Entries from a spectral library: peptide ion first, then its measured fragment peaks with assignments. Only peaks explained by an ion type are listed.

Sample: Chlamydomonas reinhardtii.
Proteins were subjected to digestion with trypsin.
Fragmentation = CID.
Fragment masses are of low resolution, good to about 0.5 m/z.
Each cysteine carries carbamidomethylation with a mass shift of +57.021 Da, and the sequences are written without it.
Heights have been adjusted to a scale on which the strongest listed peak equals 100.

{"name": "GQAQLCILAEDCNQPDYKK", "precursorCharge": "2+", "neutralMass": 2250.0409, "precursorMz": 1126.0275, "ms2": [[438.26, 11, "y3"], [650.36, 39, "y5"], [867.44, 10, "b8-17"], [877.63, 25, "y14^2"], [884.49, 12, "b8"], [934.11, 12, "y15^2"], [998.16, 11, "y16^2"], [1033.53, 18, "y17^2"], [1052.55, 53, "y8"], [1053.59, 14, "y8+i"], [1084.60, 13, "b10"], [1167.54, 42, "y9"], [1168.55, 13, "y9+i"], [1199.64, 15, "b11"], [1278.65, 10, "y10-18"], [1296.63, 49, "y10"], [1297.64, 19, "y10+i"], [1367.67, 100, "y11"], [1368.66, 33, "y11+i"], [1480.71, 80, "y12"], [1481.70, 32, "y12+i"], [1584.72, 13, "b14-17"], [1593.80, 28, "y13"], [1594.77, 15, "y13+i"], [1601.73, 30, "b14"], [1602.74, 9, "b14+i"], [1753.75, 38, "y14"], [1754.83, 49, "y14+i"], [1813.82, 15, "b16"], [1866.93, 12, "y15"]]}
Certainty: confident

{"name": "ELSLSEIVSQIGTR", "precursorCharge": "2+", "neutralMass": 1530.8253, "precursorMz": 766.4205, "ms2": [[661.75, 100, "y6"], [662.84, 15, "y6+i"], [760.70, 9, "y7"], [853.66, 28, "b8-18"], [854.67, 10, "b8-18+i"], [871.66, 24, "b8"], [873.66, 33, "y8"], [874.70, 10, "y8+i"], [940.62, 12, "b9-18"], [958.64, 9, "b9"], [1002.65, 21, "y9"], [1068.68, 11, "b10-18"], [1086.65, 17, "b10"], [1087.67, 9, "b10+i"], [1089.70, 32, "y10"], [1090.65, 12, "y10+i"], [1181.71, 14, "b11-18"], [1199.69, 35, "b11"], [1200.65, 19, "b11+i"], [1256.69, 15, "b12"], [1257.72, 9, "b12+i"]]}
Certainty: confident

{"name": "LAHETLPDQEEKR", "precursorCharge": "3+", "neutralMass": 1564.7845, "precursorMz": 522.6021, "ms2": [[303.07, 6, "y2"], [322.20, 3, "b3"], [451.33, 18, "y7^2 or b4"], [461.41, 100, "y11^3"], [485.02, 12, "y12^3"], [558.39, 9, "y9^2"], [622.99, 16, "y10^2"], [647.36, 3, "b6-18"], [665.32, 9, "b6"], [666.42, 3, "b6+i"], [691.50, 14, "y11^2"], [877.46, 3, "b8"]]}
Certainty: confident